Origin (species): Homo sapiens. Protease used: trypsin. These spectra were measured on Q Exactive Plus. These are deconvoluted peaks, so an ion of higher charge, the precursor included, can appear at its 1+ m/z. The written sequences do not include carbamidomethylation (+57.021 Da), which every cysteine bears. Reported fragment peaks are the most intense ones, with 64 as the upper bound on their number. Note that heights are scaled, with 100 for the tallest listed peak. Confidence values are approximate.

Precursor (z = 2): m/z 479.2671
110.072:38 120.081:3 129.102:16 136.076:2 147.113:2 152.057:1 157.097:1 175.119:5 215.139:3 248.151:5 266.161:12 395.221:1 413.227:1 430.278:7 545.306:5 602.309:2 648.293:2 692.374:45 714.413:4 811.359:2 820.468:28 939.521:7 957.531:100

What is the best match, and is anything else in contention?
HKFDLAAR 99%

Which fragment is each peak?
110.072 [H immonium] | 120.081 [F immonium] | 175.119 [y(1)] | 248.151 [b(2)-H2O] | 266.161 [b(2)] | 395.221 [b(3)-H2O] | 413.227 [b(3)] | 430.278 [y(4)] | 545.306 [y(5)] | 692.374 [y(6)] | 820.468 [y(7)] | 957.531 [precursor]

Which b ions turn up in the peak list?
b2 and b3.

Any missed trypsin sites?
Count: 1. Location: after K2.

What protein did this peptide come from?
Probable E3 ubiquitin-protein ligase HERC1 (HERC1, Q15751), residues 2880 to 2887.